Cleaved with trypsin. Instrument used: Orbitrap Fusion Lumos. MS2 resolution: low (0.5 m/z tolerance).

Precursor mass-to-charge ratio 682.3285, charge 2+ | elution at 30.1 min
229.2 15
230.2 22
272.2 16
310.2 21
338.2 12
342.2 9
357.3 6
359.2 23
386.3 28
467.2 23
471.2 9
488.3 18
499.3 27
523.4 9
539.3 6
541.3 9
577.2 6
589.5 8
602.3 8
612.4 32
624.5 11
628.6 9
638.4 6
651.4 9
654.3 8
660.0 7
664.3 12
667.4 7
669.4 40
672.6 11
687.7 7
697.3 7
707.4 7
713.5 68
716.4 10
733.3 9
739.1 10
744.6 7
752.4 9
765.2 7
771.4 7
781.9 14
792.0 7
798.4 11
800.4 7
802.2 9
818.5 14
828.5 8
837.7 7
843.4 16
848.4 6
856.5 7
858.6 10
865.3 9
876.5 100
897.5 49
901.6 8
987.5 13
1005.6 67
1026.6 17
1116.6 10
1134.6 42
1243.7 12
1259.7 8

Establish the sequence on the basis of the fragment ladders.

A neutral mass of 1362.642 Da follows from the precursor at m/z 682.3285 with charge 2+.

y ions: C-terminus first, starting mass water plus a proton (19.018):
y2 272.2: +253.2 = perhaps P + R (order unknown)
y3 386.3: +114.1 = N
y4 499.3: +113.0 = L/I
y5 612.4: +113.1 = L/I
y6 713.5: +101.1 = T
y7 876.5: +163.0 = Y
y8 1005.6: +129.1 = E
y9 1134.6: +129.0 = E
From the last y ion up to MH+: 229.0 = perhaps D + N, or K/Q + T (order unknown)

Beginning at a proton (1.007), read the b ions from the N-terminus:
b2 230.2: +229.2 = perhaps D + N, or K/Q + T (order unknown)
b3 359.2: +129.0 = E
b4 488.3: +129.1 = E
b5 651.4: +163.1 = Y
b6 752.4: +101.0 = T
b7 865.3: +112.9 = L/I

Partial sequence: [gap 229.2]EEYTLLN[gap 253.2]. L is written for L/I.

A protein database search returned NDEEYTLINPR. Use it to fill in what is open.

ND accounts for the 229.2 gap (calc. 229.070).
PR accounts for the 253.2 gap (calc. 253.154).
The peptide's calculated mass is 1362.642 Da.

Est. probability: 99%
What each peak is: 876.5 [y7], 713.5 [y6], 1005.6 [y8], 1134.6 [y9], 612.4 [y5], 386.3 [y3], 499.3 [y4], 359.2 [b3], 230.2 [b2], 488.3 [b4], 272.2 [y2], 987.5 [y8-H2O], 858.6 [y7-H2O], 1116.6 [y9-H2O], 471.2 [b4-NH3], 752.4 [b6], 651.4 [b5], 342.2 [b3-NH3], 865.3 [b7], 848.4 [b7-NH3], 357.3 [y6++]